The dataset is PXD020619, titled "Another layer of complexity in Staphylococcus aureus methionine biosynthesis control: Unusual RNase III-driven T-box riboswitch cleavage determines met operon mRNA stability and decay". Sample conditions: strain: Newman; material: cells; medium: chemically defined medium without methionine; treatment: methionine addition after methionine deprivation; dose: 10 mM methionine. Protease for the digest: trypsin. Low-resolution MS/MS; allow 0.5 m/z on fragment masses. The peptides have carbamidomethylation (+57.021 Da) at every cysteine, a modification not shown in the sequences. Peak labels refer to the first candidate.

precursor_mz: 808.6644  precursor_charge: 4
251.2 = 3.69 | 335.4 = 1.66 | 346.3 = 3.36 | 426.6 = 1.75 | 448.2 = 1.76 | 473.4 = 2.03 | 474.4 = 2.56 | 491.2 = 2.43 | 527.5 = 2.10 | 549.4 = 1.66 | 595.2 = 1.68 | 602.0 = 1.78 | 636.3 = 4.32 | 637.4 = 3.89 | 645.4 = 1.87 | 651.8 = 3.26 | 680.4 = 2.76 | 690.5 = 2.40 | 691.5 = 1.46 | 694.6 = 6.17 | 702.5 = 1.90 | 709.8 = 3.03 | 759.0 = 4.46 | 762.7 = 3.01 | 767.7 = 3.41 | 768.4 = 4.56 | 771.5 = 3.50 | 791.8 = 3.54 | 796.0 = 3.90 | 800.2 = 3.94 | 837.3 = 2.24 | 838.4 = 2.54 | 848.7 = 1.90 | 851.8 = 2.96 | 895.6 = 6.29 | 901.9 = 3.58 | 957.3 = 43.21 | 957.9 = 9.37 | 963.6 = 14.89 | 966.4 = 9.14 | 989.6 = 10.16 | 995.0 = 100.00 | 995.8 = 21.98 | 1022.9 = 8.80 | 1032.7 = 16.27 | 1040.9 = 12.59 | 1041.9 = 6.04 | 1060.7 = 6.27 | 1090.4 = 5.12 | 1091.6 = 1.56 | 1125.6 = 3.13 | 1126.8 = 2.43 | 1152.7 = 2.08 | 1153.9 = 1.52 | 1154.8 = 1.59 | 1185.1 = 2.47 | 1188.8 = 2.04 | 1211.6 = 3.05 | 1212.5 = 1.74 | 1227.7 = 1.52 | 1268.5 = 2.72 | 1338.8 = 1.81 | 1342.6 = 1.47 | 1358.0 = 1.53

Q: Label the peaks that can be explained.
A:
  995.0 y25³⁺
  957.3 y24³⁺ or b16-H2O²⁺
  1040.9 y17²⁺
  966.4 b16²⁺
  1022.9 b17²⁺
  1060.7 y9
  251.2 b2
  680.4 b6
  690.5 y6
  837.3 b14²⁺
  1152.7 b10
  1188.8 y10

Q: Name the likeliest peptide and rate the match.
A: HLLGQMMNQVHQQQQELKELQNQLTSK [99%]

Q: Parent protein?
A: Uncharacterized protein SAV0385 (SAV0385, P60854), residues 115 to 141.

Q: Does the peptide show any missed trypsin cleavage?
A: Yes; the enzyme missed 1, after K18.

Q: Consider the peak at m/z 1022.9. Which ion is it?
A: It is b17²⁺ at m/z 1022.9: the first 17 residues (HLLGQMMNQVHQQQQEL), charge 2+.

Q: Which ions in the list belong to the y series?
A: y6, y9, y10, y17 and y25.